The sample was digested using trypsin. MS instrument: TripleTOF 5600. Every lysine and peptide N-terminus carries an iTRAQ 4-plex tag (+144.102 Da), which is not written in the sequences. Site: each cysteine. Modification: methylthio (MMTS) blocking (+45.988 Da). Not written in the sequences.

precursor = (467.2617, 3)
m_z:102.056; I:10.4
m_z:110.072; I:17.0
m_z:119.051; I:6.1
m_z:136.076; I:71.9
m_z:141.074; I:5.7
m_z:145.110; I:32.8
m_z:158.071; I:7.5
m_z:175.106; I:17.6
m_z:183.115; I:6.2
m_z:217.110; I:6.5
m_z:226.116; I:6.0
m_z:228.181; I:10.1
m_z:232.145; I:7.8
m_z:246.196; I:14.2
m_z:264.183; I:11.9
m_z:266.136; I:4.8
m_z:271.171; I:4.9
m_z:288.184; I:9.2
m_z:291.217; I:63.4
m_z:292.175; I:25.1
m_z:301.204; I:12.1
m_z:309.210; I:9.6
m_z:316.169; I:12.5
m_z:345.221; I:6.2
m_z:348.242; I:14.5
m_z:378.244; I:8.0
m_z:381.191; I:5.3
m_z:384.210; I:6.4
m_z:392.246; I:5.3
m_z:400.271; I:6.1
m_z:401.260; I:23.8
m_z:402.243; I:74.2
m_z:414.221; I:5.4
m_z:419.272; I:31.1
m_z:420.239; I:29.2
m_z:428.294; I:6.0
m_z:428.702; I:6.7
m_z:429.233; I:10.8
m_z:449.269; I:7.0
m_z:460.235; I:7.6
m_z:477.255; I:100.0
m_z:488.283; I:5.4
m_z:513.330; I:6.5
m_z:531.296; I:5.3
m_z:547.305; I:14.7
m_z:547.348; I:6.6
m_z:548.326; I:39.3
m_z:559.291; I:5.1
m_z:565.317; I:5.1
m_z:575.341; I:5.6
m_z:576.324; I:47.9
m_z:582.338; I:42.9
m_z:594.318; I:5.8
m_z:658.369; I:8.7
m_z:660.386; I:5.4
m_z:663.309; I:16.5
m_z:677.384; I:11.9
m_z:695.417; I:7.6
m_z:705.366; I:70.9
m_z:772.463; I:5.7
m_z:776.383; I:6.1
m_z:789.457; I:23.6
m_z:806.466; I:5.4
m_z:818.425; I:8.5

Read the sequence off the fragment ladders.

The precursor is at m/z 467.2617, its charge is 3+, and its neutral mass is 1398.763 Da.

y series read C-terminus first; origin at water plus a proton (19.018):
y1 291.217: +272.199 = K(+144.10)
y2 419.272: +128.055 = Q
y3 582.338: +163.066 = Y
y4 695.417: +113.079 = L/I
From the final y ion to the whole peptide (MH+): 704.35 = an unassigned stretch

b ions read from the N-terminal end; the starting point is a proton (1.007):
b1 292.175: +291.168 = F with the terminal +144.10
b2 420.239: +128.064 = Q
b3 477.255: +57.016 = G
b4 576.324: +99.069 = V
b5 705.366: +129.042 = E

Peptide: FQGVELYQK | calculated mass: 1398.775 Da. Telling L from I takes more than these masses.

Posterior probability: 0.99
Fragment annotation: Y immonium 136.076, whole tag 145.110, a1 264.183, y1 291.217, b1 292.175, a2 392.246, y2-H2O 401.260, y2-NH3 402.243, y2 419.272, b2 420.239, b3-NH3 460.235, b3 477.255, a4 548.326, b4-NH3 559.291, y3-NH3 565.317, b4 576.324, y3 582.338, y4 695.417, b5 705.366